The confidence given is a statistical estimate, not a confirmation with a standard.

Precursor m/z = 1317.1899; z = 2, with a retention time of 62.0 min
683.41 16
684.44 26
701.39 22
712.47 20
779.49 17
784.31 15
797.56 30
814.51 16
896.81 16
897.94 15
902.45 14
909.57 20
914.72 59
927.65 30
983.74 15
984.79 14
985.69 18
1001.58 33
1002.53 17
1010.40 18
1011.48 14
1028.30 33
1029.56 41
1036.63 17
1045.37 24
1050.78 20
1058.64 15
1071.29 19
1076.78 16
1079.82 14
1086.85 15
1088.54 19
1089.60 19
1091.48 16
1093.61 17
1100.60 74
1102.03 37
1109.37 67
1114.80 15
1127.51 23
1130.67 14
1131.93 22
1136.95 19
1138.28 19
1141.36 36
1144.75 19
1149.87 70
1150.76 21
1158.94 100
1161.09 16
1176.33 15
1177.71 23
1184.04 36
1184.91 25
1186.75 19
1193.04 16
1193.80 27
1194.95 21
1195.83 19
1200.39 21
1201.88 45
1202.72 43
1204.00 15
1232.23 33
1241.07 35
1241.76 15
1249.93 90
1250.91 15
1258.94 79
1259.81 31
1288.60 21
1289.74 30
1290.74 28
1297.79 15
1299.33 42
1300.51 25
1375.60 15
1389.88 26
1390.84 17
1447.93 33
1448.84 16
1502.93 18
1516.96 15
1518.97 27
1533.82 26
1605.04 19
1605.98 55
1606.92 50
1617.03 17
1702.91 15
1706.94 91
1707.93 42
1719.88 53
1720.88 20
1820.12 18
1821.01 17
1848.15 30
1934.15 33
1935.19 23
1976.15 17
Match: ILSESGLNITSAESMADGAQKIVSLV (very high)
Modifications: none; Theoretical neutral mass: 2632.3629 Da; Matched intensity: 36%; Bonds covered: 12 of 25; Measured neutral mass: 2632.365 Da; Stretches of unproven order: I1-L7, E13-M15, G18-Q20, K21-I22, V23-L25
Fragment matches:
  914.72 y9
  1029.56 y10
  1100.60 y11
  1447.93 y14
  1518.97 y15
  1605.98 y16
  1706.94 y17
  1820.12 y18
  1934.15 y19
  814.51 b8
  927.65 b9
  1186.75 b12
  1533.82 b15
  1605.04 b16
  1719.88 b17
  1976.15 b20
  1109.37 b22++
  1258.94 b25++
  797.56 b8-NH3
  909.57 b9-H2O
  1297.79 b13-H2O
  1702.91 b17-NH3
  1448.84 y14 M+1
  1606.92 y16 M+1
  1707.93 y17 M+1
  1720.88 b17 M+1
  1821.01 y18 M+1
  1935.19 y19 M+1

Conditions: In terms of species, the sample is from Bacillus subtilis subsp. subtilis str. 168. The sample: strain: 168 trp+; material: cells (intracellular proteins); extract: Arg-C digest; method: LTQ Orbitrap Elite, CID. The data were collected using CID fragmentation. Fragments were measured at unit resolution, so match them within 0.5 m/z.